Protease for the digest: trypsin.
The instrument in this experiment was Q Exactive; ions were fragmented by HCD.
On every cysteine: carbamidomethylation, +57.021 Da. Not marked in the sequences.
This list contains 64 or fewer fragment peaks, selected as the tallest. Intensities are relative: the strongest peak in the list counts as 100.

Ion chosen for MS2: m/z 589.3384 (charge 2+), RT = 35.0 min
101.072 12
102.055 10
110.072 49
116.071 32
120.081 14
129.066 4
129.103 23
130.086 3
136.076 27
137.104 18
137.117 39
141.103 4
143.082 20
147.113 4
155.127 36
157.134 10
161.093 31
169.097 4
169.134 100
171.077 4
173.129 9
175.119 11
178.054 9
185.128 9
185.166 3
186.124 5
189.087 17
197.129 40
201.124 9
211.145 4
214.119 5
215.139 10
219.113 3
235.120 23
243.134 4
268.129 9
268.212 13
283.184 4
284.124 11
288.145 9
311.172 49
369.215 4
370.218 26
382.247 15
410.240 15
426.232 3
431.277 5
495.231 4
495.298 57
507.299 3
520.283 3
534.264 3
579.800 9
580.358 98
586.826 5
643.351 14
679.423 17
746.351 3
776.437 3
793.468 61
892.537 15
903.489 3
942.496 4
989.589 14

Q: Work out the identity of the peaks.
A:
m/z 155.127: y1
m/z 283.184: y2
m/z 370.218: y3
m/z 580.358: y5
m/z 679.423: y6
m/z 793.468: y7
m/z 892.537: y8
m/z 989.589: y9
m/z 495.298: y9++
m/z 189.087: b2
m/z 137.117: y1-H2O
m/z 776.437: y7-NH3
m/z 171.077: b2-H2O
m/z 268.129: b3-H2O
m/z 161.093: a2
m/z 311.172: PVN internal
m/z 410.240: PVNV internal
m/z 426.232: PISQ internal
m/z 101.072: immonium Q

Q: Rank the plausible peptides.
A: STPVNVPISQK[Label:13C(6)15N(2)]
Confidence: 99%

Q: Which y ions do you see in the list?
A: y1, y2, y3, y5, y6, y7, y8 and y9.

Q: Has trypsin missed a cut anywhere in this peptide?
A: Count: 0.

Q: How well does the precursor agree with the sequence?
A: Against the calculated m/z of 589.3370, the error is +2.4 ppm.

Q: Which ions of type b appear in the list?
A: b2.